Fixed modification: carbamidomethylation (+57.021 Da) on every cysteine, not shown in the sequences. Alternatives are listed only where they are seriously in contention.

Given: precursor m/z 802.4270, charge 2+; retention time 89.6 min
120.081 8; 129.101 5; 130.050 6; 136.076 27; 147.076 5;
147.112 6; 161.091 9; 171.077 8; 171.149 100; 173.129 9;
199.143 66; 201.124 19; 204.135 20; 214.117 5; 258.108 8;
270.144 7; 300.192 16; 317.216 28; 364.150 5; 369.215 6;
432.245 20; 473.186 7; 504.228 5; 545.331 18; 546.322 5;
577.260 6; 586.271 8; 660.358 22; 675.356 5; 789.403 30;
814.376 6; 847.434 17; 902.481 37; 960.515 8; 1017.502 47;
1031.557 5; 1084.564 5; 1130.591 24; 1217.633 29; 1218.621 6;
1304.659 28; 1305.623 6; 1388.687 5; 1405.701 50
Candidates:
- VVTSSLDLEDLDLGK: 99%
Elemental formula: C69H118N16O27
Precursor error: +2.6 ppm
Explained intensity: 78%
Bonds covered: 13 of 14
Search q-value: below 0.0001
Annotation: y1-H2O (129.101) | y1 (147.112) | a2 (171.149) | int(VT-CO) (173.129) | b2 (199.143) | int(VT) (201.124) | y2 (204.135) | b3 (300.192) | y3 (317.216) | b4-H2O (369.215) | y4 (432.245) | int(DLED) (473.186) | y5 (545.331) | y6 (660.358) | y7 (789.403) | y8 (902.481) | y9 (1017.502) | y10 (1130.591) | y11 (1217.633) | y12 (1304.659) | y13-NH3 (1388.687) | y13 (1405.701)

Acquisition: Organism(s): Streptococcus mutans serotype C. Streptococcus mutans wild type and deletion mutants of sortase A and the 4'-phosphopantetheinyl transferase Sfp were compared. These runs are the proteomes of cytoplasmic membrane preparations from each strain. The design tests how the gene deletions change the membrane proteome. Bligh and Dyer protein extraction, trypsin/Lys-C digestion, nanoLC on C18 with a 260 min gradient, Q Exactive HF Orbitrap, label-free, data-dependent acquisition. Conditions of this sample: material: cytoplasmic membrane; medium: Terleckyj defined medium; genotype: sfp deletion. Proteins were cut into peptides with trypsin. Spectra were acquired on Q Exactive HF.